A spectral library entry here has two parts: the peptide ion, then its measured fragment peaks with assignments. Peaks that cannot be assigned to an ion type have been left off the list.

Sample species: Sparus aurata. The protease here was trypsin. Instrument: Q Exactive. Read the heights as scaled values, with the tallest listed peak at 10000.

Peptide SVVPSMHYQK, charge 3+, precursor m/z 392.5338
	159.113,10000 = a2
	84.081,4050 = immonium K-NH3
	129.102,3281 = y1-H2O
	187.108,2825 = b2
	147.113,2810 = y1
	130.086,2085 = y1-NH3
	445.713,1841 = y7++
	84.045,1567 = immonium Q-NH3
	110.072,1357 = immonium H
	793.363,1117 = y6
	136.075,1006 = immonium Y
	436.710,878 = y7-H2O++
	438.233,831 = y3
Confidence: 98%

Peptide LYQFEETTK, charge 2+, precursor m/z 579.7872
	136.075,10000 = immonium Y
	249.159,6553 = a2
	86.097,5879 = immonium L/I
	101.071,2791 = immonium Q
	349.207,1919 = y3
	865.390,1553 = y7-NH3
	754.356,1470 = y6
	129.102,1324 = y1-H2O
	147.112,1322 = y1
	277.154,1213 = b2
	882.415,1197 = y7
	84.045,1169 = immonium E-H2O
	607.291,1166 = y5
	84.081,1079 = immonium K-NH3
	130.086,1058 = y1-NH3
	292.128,998 = int. YQ
	231.113,997 = y4-NH3++
	120.081,884 = immonium F
	388.149,837 = int. FEE-H2O
	248.160,813 = y2
	864.410,801 = y7-H2O
	478.249,714 = y4
	460.237,665 = y4-H2O
	405.210,662 = b3
	102.055,583 = immonium E
	432.706,567 = y7-H2O++
	589.277,555 = y5-H2O
	1045.484,455 = y8
	406.159,405 = int. FEE
Confidence: 99%

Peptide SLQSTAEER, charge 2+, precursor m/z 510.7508
	173.129,10000 = a2
	101.072,3596 = immonium Q
	692.322,3171 = y6
	401.689,2781 = y7-H2O++
	201.124,2169 = b2
	304.162,1722 = y2
	86.097,1648 = immonium L/I
	84.045,1570 = immonium E-H2O
	605.290,1359 = y5
	504.242,1333 = y4
	433.205,1222 = y3
	820.380,1172 = y7
	175.119,1002 = y1
	803.355,556 = y7-NH3
	74.061,403 = immonium T
	329.182,377 = b3
	216.098,368 = int. QS
	198.088,359 = int. QS-H2O
	242.150,297 = int. LQ
	802.369,283 = y7-H2O
	294.144,214 = y5-H2O++
	303.149,203 = y5++
	415.194,200 = y3-H2O
	158.093,183 = y1-NH3
	201.087,158 = int. AE
	674.310,149 = y6-H2O
	287.136,133 = y2-NH3
	188.103,131 = int. QS-CO
	587.281,105 = y5-H2O
Confidence: 99%

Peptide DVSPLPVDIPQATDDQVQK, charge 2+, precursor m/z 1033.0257
	1129.547,10000 = y10
	1553.781,4563 = y14
	312.155,4475 = int. PVD
	397.244,1714 = int. VSPL
	425.238,1646 = int. LPVD
	183.149,1644 = int. PL-CO
	1357.657,1559 = y12
	1242.623,1548 = y11
	399.186,1403 = b4
	833.399,1285 = y7
	197.128,1265 = int. PV
	169.133,1191 = int. PV-CO
	522.292,1121 = int. PLPVD
	211.143,1037 = int. PL
	381.176,1036 = b4-H2O
	609.321,974 = b6
	187.107,865 = a2
	904.440,788 = y8
	185.092,751 = int. SP
	302.134,637 = b3
	628.260,568 = int. PQATDD
Confidence: 99%